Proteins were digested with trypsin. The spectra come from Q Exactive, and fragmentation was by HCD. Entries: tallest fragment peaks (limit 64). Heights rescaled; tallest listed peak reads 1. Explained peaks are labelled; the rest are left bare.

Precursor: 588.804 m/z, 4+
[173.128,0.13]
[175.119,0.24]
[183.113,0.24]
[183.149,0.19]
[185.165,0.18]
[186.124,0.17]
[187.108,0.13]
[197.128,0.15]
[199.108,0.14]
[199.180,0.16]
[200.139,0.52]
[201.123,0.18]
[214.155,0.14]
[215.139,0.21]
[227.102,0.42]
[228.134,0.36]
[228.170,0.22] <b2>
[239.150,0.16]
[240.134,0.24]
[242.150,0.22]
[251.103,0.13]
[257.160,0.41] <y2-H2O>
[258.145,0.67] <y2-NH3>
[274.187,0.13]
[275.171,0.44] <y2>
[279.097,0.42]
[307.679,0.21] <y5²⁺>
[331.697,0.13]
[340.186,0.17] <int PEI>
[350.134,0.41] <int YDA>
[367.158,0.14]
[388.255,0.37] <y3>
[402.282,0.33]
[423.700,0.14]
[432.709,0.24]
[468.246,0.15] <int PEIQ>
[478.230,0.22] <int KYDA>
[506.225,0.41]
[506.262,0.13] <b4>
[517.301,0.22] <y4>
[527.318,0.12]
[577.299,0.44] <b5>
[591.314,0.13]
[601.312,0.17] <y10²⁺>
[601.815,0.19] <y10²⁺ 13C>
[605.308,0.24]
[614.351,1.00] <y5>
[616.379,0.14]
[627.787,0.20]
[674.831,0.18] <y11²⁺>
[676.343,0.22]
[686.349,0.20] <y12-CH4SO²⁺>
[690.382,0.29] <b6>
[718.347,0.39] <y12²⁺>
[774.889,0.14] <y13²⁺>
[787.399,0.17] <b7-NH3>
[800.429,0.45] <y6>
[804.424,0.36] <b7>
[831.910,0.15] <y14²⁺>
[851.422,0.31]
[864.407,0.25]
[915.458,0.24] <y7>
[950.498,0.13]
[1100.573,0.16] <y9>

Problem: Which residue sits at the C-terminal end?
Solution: Lysine, K.

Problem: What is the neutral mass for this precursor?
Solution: 2351.187 Da; that is (m/z − 1.00728) times 4.

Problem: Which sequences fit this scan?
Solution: VKYDALNLSM[+15.9949]TGKDWPEIQK
Reliability: confident, 99%

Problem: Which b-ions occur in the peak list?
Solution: b2, b4, b5, b6 and b7.